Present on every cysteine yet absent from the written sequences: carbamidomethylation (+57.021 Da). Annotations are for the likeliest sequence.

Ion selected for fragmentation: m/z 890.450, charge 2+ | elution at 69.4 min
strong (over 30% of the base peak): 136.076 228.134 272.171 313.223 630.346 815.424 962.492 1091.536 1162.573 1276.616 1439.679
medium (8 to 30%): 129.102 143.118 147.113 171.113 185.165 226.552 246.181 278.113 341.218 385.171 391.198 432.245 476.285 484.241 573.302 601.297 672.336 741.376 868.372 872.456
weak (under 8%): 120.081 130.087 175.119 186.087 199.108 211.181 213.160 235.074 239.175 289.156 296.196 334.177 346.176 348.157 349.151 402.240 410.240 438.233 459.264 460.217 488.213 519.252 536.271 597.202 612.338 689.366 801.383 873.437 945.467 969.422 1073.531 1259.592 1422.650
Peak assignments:
147.113	y1 +K
246.181	y2 +V
432.245	y4 +GE
630.346	y6 +PT
815.424	y8 +GQ
962.492	y9 +F
1091.536	y10 +E
1162.573	y11 +A
1276.616	y12 +N
1439.679	y13 +Y
171.113	b2 +GL
228.134	b3 +G
341.218	b4 +L
689.366	b7 +YNA
129.102	y1-H2O
130.087	y1-NH3
612.338	y6-H2O
741.376	y7-NH3
945.467	y9-NH3
1073.531	y10-H2O
1259.592	y12-NH3
1422.650	y13-NH3
601.297	b6-NH3
672.336	b7-NH3
801.383	b8-NH3
143.118	a2
313.223	a4
186.087	int. NA
199.108	int. PT
278.113	int. YN
334.177	int. GLY
348.157	int. AEF
349.151	int. YNA
385.171	int. PTGE
391.198	int. LYN
484.241	int. PTGEV
120.081	F immonium
136.076	Y immonium
Candidate sequences:
1) GLGLYNAEFGQPTGEVK (prob. 99%)
Mods: none | Chemical formula: C80H122N20O26 | Calculated mass: 1778.8839 Da | Share of listed intensity explained: 79% | Bond coverage: 12 of 16 | Protein: Na+/H+ antiporter (Ferpe_1143, H9UCK1) | Location: 229-245 | Organism: Fervidobacterium pennivorans | Precursor neutral mass: 1778.885 Da | Order not shown by the fragments: G1-L2, G10-Q11, P12-T13, G14-E15

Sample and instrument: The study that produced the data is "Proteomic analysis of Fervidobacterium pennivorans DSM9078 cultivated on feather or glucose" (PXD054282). The material is from Fervidobacterium pennivorans DSM 9078. Proteins were extracted by bead-beating, briefly run into SDS-PAGE as a single band, alkylated and digested with trypsin. Peptides were analysed on an Orbitrap Exploris 480 in data-dependent mode and quantified by spectral counting. Experimental condition: strain: DSM 9078; genome: CP003260. Proteins were digested with trypsin. For these measurements the instrument was Orbitrap Exploris 480.